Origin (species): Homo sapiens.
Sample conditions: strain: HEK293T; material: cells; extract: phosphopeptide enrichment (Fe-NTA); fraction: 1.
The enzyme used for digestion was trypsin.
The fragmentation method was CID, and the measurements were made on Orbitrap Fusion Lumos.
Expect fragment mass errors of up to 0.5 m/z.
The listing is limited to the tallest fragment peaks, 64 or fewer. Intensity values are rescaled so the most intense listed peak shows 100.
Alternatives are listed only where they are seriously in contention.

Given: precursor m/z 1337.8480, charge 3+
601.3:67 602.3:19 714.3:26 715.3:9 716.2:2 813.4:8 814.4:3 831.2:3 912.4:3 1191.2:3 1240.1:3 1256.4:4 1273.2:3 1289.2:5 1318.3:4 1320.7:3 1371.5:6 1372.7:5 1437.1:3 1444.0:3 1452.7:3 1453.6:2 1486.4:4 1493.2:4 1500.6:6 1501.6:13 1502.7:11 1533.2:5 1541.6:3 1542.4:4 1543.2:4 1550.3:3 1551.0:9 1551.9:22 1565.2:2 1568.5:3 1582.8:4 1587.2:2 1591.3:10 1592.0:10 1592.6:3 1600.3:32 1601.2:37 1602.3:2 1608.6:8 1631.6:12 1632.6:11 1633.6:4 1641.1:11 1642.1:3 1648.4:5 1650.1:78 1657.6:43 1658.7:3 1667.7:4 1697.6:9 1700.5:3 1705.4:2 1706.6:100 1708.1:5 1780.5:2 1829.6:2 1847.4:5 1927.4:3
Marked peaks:
| m/z | ion |
|---|---|
| 601.3 | y3+ +PQK(tmt) |
| 714.3 | y4+ +I |
| 1191.2 | y18++ |
| 1256.4 | y19++ +M |
| 1591.3 | y24++ |
| 831.2 | b5+ |
| 1371.5 | b9+ |
| 1500.6 | b10+ +E |
| 1631.6 | b11+ +M |
| 1927.4 | b13+ +S(ph)E |
| 1600.3 | b24++ |
| 1706.6 | b26++ +VI |
| 1700.5 | b12-H3PO4+ |
| 1780.5 | b12-H2O+ |
| 1829.6 | b13-H3PO4+ |
| 1437.1 | b22-H3PO4++ |
| 1501.6 | b23-H3PO4++ |
| 1657.6 | b26-H3PO4++ |
| 602.3 | y3+ 13C |
| 715.3 | y4+ 13C |
| 1632.6 | b11+ 13C |
Peptide: (tmt)-EVEEDS(ph)EDEEMS(ph)EDEEDDSS(ph)GEEVVIPQK(tmt) [very low] or (tmt)-EVEEDS(ph)EDEEMS(ph)EDEEDDS(ph)SGEEVVIPQK(tmt) [very low] or (tmt)-EVEEDS(ph)EDEEMSEDEEDDS(ph)S(ph)GEEVVIPQK(tmt) [very low]
Protein: Nucleolin (NCL, P19338)
Protein's organism: Homo sapiens